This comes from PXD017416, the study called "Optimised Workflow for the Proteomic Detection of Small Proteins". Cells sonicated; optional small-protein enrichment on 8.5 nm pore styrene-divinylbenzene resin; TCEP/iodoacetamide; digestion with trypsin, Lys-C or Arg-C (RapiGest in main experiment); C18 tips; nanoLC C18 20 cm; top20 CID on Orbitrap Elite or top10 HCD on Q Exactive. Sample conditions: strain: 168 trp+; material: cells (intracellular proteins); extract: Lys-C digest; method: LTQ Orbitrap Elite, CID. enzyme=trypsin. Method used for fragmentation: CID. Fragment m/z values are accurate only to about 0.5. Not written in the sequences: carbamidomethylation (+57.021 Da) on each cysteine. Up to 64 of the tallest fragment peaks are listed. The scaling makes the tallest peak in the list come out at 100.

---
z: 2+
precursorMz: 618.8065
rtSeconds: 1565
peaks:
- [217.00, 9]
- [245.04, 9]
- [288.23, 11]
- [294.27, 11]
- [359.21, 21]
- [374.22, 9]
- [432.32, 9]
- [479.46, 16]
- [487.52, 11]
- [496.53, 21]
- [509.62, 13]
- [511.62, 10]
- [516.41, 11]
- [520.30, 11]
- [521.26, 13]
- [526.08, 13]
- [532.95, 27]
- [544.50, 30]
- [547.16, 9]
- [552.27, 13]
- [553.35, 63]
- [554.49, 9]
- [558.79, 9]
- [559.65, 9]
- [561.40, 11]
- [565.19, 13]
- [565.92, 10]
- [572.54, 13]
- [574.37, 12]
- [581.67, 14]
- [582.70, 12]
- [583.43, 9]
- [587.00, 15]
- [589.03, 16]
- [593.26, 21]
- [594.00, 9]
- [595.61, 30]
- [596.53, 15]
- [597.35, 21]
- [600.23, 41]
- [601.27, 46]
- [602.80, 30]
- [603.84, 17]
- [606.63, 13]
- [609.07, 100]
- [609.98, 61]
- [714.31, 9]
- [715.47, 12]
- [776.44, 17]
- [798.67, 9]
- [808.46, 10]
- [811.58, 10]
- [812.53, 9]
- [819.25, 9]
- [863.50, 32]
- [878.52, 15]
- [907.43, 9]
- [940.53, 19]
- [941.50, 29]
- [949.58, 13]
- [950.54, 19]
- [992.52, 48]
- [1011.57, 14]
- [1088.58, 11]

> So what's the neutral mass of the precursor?
M = (m/z − 1.00728) × 2 = 1235.598 Da.

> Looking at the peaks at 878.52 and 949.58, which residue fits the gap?
For a gap of 71.06, the match is alanine (A), with residue mass 71.04.

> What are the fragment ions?
| m/z | ion |
|---|---|
| 288.23 | y2 +RL |
| 359.21 | y3 +A |
| 776.44 | y7 |
| 863.50 | y8 +S |
| 432.32 | y8²⁺ |
| 992.52 | y9 +E |
| 245.04 | b2 +LM |
| 374.22 | b3 +E |
| 878.52 | b8 |
| 949.58 | b9 +A |
| 553.35 | b10²⁺ or y10-H2O²⁺ |

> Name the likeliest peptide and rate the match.
  LMESGM(+15.99)NVARL (99%)